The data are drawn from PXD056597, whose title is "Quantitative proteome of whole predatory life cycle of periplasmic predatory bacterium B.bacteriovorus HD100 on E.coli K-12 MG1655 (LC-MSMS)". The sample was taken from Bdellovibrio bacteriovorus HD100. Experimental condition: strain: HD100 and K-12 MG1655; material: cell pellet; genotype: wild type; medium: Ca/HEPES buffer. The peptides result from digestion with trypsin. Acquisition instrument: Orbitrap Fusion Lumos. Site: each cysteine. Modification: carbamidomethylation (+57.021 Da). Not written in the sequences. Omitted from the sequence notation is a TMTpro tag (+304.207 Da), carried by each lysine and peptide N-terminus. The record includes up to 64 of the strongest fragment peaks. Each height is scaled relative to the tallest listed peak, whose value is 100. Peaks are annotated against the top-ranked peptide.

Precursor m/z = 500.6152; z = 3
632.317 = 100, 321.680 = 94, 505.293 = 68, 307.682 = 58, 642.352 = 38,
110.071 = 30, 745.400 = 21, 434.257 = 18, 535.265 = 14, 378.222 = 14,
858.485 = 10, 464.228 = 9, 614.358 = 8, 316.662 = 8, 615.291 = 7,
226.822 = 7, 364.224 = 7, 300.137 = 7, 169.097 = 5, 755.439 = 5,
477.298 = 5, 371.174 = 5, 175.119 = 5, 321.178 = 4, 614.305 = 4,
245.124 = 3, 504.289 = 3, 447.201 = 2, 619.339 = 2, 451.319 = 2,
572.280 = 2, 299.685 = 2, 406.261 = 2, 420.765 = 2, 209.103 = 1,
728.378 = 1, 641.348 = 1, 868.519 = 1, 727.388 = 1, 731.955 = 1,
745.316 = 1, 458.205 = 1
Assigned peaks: {"y1 +R": 175.119, "y4 +MAS": 464.228, "y5 +A": 535.265, "y6 +P": 632.317, "y6++": 316.662, "y7 +L": 745.400, "y8 +L": 858.485, "b1 +E": 434.257, "b2 +A": 505.293, "b3 +H": 642.352, "b3++": 321.680, "b4 +L": 755.439, "b4++": 378.222, "b5 +L": 868.519, "y2-NH3": 245.124, "y4-NH3": 447.201, "y6-H2O": 614.305, "y6-NH3": 615.291, "y7-H2O": 727.388, "y7-NH3": 728.378, "a1": 406.261, "a2": 477.298, "a3": 614.358, "internal PA": 169.097, "internal AH": 209.103, "internal PAM": 300.137, "internal PAMA": 371.174, "internal PAMAS": 458.205, "H immonium": 110.071}
ID: EAHLLPAMASR
P(correct): 99%
PTMs: only the fixed ones
Molecular formula: C59[13C]7H111N17[15N]2O18S
Monoisotopic mass: 1498.8251 Da
Intensity explained: 84%
Cleavages seen: 8 of 10
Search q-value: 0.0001
Protein match: Uncharacterized protein (Bd2369, Q6MKL9)
Protein's organism: Bdellovibrio bacteriovorus
Observed mass: 1498.824 Da